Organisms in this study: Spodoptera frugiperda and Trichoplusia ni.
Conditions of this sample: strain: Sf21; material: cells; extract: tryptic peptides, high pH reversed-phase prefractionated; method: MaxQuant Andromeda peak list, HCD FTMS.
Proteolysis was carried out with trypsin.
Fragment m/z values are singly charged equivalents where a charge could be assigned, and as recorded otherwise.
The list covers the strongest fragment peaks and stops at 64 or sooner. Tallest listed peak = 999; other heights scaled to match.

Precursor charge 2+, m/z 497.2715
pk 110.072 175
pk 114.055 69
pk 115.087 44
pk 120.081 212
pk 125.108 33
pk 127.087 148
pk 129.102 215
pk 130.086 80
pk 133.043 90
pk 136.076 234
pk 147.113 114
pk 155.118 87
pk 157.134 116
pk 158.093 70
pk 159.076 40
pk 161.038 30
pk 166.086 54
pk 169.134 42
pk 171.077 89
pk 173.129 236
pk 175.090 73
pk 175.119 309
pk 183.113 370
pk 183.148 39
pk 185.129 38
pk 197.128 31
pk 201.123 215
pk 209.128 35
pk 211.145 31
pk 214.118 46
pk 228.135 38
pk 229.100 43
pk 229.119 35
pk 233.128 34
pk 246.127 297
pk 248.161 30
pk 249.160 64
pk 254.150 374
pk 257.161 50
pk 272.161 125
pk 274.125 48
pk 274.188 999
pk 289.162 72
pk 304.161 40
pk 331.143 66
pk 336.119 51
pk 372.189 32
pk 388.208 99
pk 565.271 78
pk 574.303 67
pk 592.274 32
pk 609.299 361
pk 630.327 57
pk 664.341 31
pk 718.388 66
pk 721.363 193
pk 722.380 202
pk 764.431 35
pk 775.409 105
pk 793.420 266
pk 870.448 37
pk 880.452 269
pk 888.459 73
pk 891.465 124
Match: LSALYGDVR, near certain
Mods: none
Molecular formula: C44H72N12O14
Monoisotopic mass: 992.5291 Da
Neutral mass: 992.528 Da
Order not fixed by the main ion series: Y5-D7
Interpreted peaks: 274.188 = y2; 254.150 = b3-H2O; 183.113 = b2-H2O; 609.299 = y5; 175.119 = y1; 880.452 = y8; 793.420 = y7; 173.129 = a2; 136.076 = Y immonium; 201.123 = b2; 722.380 = y6; 272.161 = b3; 157.134 = int AL-CO; 775.409 = y7-H2O; 388.208 = y7-H2O++; 158.093 = y1-NH3; 336.119 = int YGD; 257.161 = y2-NH3; 159.076 = int SA; 185.129 = int AL; 592.274 = y5-NH3; 372.189 = y3-NH3